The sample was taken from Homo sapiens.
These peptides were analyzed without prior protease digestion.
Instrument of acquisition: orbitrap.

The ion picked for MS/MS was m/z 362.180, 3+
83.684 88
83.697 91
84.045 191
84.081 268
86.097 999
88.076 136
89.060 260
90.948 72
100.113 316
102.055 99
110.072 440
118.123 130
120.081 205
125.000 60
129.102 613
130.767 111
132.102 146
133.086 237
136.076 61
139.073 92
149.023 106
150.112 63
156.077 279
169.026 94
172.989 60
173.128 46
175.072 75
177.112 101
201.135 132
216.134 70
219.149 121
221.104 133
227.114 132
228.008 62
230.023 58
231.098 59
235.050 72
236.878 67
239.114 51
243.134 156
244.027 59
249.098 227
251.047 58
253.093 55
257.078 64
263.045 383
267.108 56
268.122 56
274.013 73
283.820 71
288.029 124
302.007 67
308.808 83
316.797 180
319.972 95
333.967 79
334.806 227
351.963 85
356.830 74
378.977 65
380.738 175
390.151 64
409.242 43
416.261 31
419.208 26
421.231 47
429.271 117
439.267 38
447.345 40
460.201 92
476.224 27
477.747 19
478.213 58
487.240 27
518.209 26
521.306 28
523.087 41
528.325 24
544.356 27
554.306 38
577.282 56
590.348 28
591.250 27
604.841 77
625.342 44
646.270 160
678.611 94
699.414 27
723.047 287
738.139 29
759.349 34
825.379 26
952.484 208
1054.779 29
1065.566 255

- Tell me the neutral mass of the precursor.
  1083.518 Da. Working: subtract the proton mass 1.00728 from the m/z, then multiply by 3.

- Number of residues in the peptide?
  9 residues long.

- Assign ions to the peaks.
  - 84.045: imm. Q-17
- 86.097: imm. L/I
- 110.072: imm. H
- 156.077: y1
- 227.114: y2
- 253.093: b2
- 390.151: b3
- 439.267: y4
- 518.209: b4
- 646.270: b5
- 759.349: b6
- 952.484: y8-17

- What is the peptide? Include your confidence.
  DHHQQLVAH
P(correct): 0.99

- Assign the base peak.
  mz=86.097; ion=imm. L/I; description=the immonium ion of leucine or isoleucine

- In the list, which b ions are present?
  b2, b3, b4, b5 and b6.